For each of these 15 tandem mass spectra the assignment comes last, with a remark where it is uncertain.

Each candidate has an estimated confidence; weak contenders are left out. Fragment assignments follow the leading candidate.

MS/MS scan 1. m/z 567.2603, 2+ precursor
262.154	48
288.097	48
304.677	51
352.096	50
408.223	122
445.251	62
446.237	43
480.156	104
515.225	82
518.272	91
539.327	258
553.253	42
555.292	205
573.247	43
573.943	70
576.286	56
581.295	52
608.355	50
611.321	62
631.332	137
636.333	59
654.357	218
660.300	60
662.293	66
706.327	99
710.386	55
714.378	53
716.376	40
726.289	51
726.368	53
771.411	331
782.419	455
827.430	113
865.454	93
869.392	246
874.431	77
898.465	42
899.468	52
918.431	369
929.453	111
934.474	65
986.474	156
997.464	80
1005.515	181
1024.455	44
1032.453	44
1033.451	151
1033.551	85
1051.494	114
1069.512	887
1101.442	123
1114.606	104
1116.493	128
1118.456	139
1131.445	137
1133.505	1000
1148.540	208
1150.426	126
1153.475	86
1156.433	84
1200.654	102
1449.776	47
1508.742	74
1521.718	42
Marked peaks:
408.223,y3+
555.292,y4+
654.357,y5+
782.419,y7+
929.453,y8+
986.474,y9+
352.096,b3+
480.156,b5+
726.289,b7+
865.454,y8-CH4SO+
515.225,b6-CH4SO+
662.293,b7-CH4SO+
1133.505,precursor+
Leading candidate: M[+15.9949]GM[+15.9949]GAVFFNK
Match confidence: 99%
Competing matches: none found

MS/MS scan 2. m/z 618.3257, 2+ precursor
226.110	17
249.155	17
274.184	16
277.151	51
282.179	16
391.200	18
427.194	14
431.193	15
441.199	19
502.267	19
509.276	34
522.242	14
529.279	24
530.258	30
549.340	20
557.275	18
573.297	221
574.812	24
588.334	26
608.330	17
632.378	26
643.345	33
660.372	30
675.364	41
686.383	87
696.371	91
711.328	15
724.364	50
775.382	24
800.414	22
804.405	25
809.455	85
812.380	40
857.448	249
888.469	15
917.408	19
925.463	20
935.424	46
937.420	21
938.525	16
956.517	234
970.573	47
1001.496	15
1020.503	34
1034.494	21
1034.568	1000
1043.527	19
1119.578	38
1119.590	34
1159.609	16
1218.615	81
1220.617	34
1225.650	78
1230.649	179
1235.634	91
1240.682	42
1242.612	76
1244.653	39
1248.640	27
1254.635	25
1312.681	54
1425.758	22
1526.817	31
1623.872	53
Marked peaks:
549.340,y5+
696.371,y6+
809.455,y7+
1034.568,y9+
574.812,y10++
427.194,b4+
632.378,y6-CH4SO+
970.573,y9-CH4SO+
509.276,y9-NH3++
557.275,internal PQLM[+15.9949]A
Leading candidate: SNPQLM[+15.9949]AAFIK
Match confidence: 99%
Competing matches: none found

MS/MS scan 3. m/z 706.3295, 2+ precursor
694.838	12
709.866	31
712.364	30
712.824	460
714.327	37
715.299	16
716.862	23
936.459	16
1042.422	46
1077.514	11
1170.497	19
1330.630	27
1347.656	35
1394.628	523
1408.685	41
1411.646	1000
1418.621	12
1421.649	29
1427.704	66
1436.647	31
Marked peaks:
1042.422,y8+
1170.497,y9+
1411.646,precursor+
Leading candidate: QIKPDM[+15.9949]ESYER
Match confidence: 60%
Competing matches: none found

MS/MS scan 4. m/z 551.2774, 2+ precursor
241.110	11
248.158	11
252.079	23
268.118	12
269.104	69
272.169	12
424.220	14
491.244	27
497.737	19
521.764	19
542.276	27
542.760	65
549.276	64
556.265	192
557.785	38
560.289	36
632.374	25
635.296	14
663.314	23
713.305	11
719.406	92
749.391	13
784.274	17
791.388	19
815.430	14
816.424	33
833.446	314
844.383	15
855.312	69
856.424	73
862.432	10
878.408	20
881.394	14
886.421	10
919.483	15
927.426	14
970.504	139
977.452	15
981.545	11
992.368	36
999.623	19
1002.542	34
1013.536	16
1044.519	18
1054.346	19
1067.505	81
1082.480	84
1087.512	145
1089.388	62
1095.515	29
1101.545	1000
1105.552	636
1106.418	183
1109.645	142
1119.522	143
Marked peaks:
632.374,y5+
719.406,y6+
833.446,y7+
970.504,y8+
269.104,b2+
927.426,b8+
815.430,y7-H2O+
816.424,y7-NH3+
241.110,a2+
542.276,precursor-H2O++
542.760,precursor-NH3++
1101.545,precursor+
Leading candidate: MHNSEISKR
Match confidence: 99%
Competing matches: none found

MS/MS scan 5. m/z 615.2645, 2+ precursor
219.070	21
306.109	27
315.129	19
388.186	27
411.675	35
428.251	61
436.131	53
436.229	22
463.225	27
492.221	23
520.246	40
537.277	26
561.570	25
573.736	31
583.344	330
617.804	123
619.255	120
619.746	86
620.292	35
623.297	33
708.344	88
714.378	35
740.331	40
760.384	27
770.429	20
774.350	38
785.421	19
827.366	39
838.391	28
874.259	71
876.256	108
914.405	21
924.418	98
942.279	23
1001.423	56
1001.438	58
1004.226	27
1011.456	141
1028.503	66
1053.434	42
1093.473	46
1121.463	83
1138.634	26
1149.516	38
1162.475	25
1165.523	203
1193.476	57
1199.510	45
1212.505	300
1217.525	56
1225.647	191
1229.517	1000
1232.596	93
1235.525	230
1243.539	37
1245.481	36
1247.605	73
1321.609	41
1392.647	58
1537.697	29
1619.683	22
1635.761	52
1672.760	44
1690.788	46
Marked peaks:
436.229,y3+
537.277,y4+
708.344,y6+
924.418,y8+
1011.456,y9+
306.109,b3+
520.246,y4-NH3+
1229.517,precursor+
Leading candidate: M[+15.9949]ASSENGTNFR
Match confidence: 90%
Competing matches: none found

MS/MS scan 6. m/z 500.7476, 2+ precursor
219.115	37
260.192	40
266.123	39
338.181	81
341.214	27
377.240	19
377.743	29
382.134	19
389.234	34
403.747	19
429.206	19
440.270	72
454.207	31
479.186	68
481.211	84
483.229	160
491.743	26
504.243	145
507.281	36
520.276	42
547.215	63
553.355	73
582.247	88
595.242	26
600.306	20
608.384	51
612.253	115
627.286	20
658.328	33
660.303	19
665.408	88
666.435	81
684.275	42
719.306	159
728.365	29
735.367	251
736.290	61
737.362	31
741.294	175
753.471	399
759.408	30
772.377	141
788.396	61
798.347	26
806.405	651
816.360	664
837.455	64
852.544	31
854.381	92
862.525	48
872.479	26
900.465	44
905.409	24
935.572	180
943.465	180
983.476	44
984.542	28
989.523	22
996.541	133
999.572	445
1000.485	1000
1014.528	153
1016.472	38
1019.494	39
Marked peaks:
260.192,y2+
389.234,y3+
520.276,y4+
735.367,y6+
806.405,y7+
943.465,y8+
266.123,b3+
481.211,b5+
612.253,b6+
741.294,b7+
854.381,b8+
788.396,y7-H2O+
491.743,precursor-H2O++
1000.485,precursor+
Leading candidate: GHASQMELK
Match confidence: 99%
Competing matches: none found

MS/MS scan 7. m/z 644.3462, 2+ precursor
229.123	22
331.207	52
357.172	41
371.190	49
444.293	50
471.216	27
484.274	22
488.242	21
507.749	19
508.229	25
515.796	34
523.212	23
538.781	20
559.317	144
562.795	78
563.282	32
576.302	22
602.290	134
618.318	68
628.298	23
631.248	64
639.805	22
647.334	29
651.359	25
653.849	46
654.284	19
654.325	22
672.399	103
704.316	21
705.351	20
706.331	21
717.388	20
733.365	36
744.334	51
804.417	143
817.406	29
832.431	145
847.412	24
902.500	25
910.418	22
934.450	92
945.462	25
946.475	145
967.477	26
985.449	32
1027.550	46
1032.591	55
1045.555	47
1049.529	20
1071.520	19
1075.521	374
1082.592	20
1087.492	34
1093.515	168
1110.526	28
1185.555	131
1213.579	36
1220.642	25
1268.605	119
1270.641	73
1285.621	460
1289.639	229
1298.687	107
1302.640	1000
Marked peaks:
618.318,y5+
717.388,y6+
804.417,y7+
1045.555,y9+
371.190,b3+
484.274,b4+
1027.550,y9-H2O+
Leading candidate: LEQLSVQSVER
Match confidence: 90%
Competing matches: none found

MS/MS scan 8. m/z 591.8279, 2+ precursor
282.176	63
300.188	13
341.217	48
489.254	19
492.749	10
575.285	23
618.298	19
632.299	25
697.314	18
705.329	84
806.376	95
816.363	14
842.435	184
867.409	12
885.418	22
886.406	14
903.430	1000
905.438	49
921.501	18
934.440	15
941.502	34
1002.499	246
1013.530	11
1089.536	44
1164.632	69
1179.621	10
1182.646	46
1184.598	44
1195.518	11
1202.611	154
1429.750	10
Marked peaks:
632.299,y6+
842.435,y8+
941.502,y9+
341.217,b3+
1182.646,precursor+
Leading candidate: QLVPLGPDSTR
Match confidence: 90%
Competing matches: none found

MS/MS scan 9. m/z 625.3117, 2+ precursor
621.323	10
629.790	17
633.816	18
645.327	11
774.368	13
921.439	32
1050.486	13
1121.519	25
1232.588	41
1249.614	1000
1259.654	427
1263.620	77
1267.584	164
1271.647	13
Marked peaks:
645.327,y5+
774.368,y6+
921.439,y7+
1050.486,y8+
1121.519,y9+
1249.614,precursor+
Leading candidate: KAEFEEQNVR
Match confidence: 90%
Competing matches: none found

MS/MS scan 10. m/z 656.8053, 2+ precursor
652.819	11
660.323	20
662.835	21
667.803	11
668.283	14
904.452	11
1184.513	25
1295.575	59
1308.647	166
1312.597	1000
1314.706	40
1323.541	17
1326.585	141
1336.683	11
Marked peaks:
1184.513,y9+
1312.597,precursor+
Leading candidate: KPYEC[+57.0215]TLC[+57.0215]NK
Match confidence: 60%
Competing matches: none found

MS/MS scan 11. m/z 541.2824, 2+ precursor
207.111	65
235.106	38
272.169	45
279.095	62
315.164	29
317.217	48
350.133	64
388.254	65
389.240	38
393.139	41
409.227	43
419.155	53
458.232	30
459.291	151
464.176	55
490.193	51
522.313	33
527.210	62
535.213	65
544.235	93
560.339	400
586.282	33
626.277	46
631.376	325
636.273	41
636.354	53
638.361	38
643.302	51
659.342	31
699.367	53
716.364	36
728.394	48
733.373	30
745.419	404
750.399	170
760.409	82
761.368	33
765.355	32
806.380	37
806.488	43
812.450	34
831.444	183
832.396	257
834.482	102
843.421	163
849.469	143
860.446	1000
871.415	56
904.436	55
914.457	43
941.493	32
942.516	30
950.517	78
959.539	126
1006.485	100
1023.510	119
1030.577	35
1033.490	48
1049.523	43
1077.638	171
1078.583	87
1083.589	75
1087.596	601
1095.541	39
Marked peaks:
272.169,y2+
409.227,y3+
522.313,y4+
636.354,y5+
750.399,y6+
849.469,y7+
950.517,y8+
733.373,y6-NH3+
Leading candidate: MTVNNLHPR
Match confidence: 90%
Competing matches: none found

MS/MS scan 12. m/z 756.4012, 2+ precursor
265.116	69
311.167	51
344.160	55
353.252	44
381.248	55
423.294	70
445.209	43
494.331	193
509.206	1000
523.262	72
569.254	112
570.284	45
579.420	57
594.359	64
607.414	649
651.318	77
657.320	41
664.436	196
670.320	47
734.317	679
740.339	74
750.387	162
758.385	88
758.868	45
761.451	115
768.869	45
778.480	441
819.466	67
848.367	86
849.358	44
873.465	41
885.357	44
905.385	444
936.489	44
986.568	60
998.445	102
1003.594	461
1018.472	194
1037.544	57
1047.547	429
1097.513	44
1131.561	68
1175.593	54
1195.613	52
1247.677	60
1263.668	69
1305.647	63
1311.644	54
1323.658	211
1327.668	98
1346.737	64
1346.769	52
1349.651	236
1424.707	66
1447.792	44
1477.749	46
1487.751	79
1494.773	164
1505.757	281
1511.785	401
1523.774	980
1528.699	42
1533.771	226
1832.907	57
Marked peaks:
509.206,y4+
734.317,y6+
848.367,y7+
905.385,y8+
1018.472,y9+
1131.561,y10+
1327.668,y12+
381.248,b4+
494.331,b5+
607.414,b6+
664.436,b7+
778.480,b8+
1003.594,b10+
1247.677,b12+
1346.737,b13+
445.209,y4-CH4SO+
670.320,y6-CH4SO+
1263.668,y12-CH4SO+
761.451,b8-NH3+
986.568,b10-NH3+
353.252,a4+
579.420,a6+
1511.785,precursor+
344.160,internal PM[+15.9949]V
423.294,internal PVLL
594.359,internal PVLLGN
Leading candidate: LAPVLLGNPQPM[+15.9949]VM[+15.9949]
Match confidence: 99%
Competing matches: none found

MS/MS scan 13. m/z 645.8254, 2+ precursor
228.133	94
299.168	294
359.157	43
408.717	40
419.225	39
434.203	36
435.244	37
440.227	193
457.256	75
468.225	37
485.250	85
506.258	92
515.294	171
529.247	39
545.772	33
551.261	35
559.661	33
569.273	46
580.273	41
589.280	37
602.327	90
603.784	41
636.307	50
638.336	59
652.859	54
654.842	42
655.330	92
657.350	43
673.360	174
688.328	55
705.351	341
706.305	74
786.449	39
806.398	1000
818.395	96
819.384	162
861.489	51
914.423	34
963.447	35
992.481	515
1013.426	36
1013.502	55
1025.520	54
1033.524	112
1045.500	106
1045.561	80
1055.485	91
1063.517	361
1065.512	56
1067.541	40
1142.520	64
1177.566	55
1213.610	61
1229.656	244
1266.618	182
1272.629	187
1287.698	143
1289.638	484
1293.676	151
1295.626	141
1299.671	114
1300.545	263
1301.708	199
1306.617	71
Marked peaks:
419.225,y4+
506.258,y5+
705.351,y7+
806.398,y8+
992.481,y9+
1063.517,y10+
1177.566,y11+
589.280,y11++
228.133,b2+
299.168,b3+
485.250,b4+
688.328,y7-NH3+
1045.500,y10-H2O+
580.273,y11-H2O++
468.225,b4-NH3+
569.273,b5-NH3+
1055.485,b10-H2O+
457.256,a4+
Leading candidate: INAWTAQSNSAK
Match confidence: 99%
Competing matches: none found

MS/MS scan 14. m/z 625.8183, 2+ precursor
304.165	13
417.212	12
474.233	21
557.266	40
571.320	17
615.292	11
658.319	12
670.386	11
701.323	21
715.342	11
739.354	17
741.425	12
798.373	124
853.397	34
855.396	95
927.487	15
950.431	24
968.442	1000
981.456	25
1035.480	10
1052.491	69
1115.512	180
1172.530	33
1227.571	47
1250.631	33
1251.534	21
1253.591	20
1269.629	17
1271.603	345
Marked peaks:
739.354,y5+
853.397,y6+
981.456,y7+
1052.491,y8+
1035.480,y8-NH3+
1250.631,precursor+
Leading candidate: VVAQNIC[+57.0215]QYR
Match confidence: 90%
Competing matches: none found

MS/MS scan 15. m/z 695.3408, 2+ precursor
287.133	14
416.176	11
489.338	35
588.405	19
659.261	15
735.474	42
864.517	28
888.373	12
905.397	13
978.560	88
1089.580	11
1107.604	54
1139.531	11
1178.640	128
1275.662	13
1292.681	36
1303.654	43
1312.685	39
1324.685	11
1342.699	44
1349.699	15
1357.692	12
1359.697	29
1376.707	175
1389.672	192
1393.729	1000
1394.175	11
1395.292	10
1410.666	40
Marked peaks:
1139.531,y10+
1389.672,precursor+
Leading candidate: HLESSGQTDIFR
Match confidence: 60%
Competing matches: none found

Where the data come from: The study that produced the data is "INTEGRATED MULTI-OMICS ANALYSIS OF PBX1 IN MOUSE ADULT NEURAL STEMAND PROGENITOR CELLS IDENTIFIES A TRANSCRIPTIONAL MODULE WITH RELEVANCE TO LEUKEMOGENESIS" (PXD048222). Species: Mus musculus. Cleaved with trypsin. Instrument of acquisition: timsTOF Pro 2. Fragment m/z values are singly charged equivalents where a charge could be assigned, and as recorded otherwise.